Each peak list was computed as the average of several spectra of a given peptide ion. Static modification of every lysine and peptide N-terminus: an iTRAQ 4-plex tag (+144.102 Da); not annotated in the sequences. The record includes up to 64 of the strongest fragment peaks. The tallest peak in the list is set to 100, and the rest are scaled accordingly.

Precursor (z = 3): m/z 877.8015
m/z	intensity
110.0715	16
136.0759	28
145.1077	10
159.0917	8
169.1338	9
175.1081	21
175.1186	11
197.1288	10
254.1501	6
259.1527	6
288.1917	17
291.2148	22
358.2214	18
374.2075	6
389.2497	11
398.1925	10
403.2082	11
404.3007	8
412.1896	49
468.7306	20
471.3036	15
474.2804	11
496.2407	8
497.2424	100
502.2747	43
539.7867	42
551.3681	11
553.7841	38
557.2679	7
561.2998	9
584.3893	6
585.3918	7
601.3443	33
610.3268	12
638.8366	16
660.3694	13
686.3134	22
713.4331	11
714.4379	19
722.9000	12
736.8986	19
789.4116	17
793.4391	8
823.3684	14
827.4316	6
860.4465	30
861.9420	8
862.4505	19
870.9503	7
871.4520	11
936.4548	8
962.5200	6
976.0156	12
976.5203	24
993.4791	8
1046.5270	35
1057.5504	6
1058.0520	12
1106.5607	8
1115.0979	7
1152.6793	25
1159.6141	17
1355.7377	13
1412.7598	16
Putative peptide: GPEEEHLGILGPVIWAEVGDTIR (99%)
Molecular formula: C116[13C]3H187N30[15N]O36
Calculated mass: 2630.3826 Da
Cleavages seen: 16 of 22
Residues the ladder does not order: G1-E4, P12-V13, G19-D20, T21-I22
Labelled peaks: y1 (175.1186) | y3 (389.2497) | y5 (561.2998) | y6 (660.3694) | y7 (789.4116) | y8 (860.4465) | y9 (1046.5270) | y10 (1159.6141) | y12 (1355.7377) | y13 (1412.7598) | b4 (557.2679) | b5 (686.3134) | b6 (823.3684) | b6^2 (412.1896) | b7 (936.4548) | b7^2 (468.7306) | b8 (993.4791) | b8^2 (497.2424) | b9 (1106.5607) | b9^2 (553.7841) | b10^2 (610.3268) | b11^2 (638.8366) | b13^2 (736.8986) | b14^2 (793.4391) | internal PV-CO (169.1338) | internal PV (197.1288) | internal GPV (254.1501) | immonium H (110.0715) | immonium W (159.0917) | cleaved tag (145.1077)

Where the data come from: Species of origin: Plasmodium falciparum. Fragmentation: HCD.